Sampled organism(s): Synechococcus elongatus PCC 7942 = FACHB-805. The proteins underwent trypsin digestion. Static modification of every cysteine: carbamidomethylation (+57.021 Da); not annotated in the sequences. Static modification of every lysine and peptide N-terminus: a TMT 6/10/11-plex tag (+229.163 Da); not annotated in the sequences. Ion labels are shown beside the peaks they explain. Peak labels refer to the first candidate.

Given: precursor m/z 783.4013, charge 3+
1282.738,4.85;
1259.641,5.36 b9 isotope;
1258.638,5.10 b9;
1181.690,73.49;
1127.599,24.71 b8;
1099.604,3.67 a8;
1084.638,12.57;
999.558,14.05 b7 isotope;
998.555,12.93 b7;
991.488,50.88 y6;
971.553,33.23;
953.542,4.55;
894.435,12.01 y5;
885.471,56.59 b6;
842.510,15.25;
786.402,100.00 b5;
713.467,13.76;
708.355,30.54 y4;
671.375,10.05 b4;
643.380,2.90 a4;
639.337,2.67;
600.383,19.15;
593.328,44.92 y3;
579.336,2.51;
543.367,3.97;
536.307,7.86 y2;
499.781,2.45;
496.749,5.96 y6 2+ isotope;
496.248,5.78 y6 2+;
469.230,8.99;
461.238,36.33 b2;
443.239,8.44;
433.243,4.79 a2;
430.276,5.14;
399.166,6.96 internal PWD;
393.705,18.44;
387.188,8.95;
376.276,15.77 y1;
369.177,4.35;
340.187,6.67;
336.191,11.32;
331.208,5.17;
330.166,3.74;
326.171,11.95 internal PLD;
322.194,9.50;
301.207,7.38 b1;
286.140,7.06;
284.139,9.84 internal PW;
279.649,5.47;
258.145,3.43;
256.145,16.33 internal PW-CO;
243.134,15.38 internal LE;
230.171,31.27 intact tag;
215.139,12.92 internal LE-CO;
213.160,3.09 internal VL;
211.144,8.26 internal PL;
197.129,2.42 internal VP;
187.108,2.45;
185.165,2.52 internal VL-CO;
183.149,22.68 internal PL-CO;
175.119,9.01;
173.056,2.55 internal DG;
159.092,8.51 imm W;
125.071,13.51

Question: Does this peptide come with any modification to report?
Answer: Modifications to report: none.

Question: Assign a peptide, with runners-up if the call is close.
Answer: ACPLDVLEMVPWDGCK
Estimated probability: 0.99

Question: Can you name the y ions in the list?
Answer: y1, y2, y3, y4, y5 and y6.